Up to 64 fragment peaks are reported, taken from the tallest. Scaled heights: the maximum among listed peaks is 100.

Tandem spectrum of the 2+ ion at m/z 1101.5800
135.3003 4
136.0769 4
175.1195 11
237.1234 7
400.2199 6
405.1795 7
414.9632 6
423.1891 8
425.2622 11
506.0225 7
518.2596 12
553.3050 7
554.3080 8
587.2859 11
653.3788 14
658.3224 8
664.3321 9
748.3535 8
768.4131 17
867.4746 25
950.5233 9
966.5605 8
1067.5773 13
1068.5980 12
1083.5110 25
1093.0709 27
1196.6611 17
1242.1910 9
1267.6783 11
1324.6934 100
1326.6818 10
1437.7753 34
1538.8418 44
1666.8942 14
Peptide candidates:
1) TYTGLQTLGAETVVDVELHR (secure)
Modifications: none | Formula: C96H156N26O33 | Calculated monoisotopic mass: 2201.1328 Da | Explained intensity: 76% | From protein: YEATS domain-containing protein 2 (YEATS2, Q9ULM3) | Location: 312-331 | Organism: Homo sapiens | Precursor neutral mass: 2201.145 Da | Order not shown by the fragments: T1-G4, A10-E11, L18-H19
Peak labels:
  136.0769 Imm-Y
  175.1195 y(1)
  237.1234 a(2)
  400.2199 int TGLQ
  405.1795 b(4)-H2O
  423.1891 b(4)
  425.2622 y(3)
  518.2596 b(5)-H2O
  554.3080 y(4)
  653.3788 y(5)
  664.3321 b(6)
  748.3535 b(7)-NH3
  768.4131 y(6)
  867.4746 y(7)
  966.5605 y(8)
  1067.5773 y(9)
  1093.0709 p-NH3²⁺
  1267.6783 y(11)
  1324.6934 y(12)
  1437.7753 y(13)
  1538.8418 y(14)
  1666.8942 y(15)

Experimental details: The sample analysed here came from Homo sapiens. For digestion, trypsin was used. Fragmented using HCD.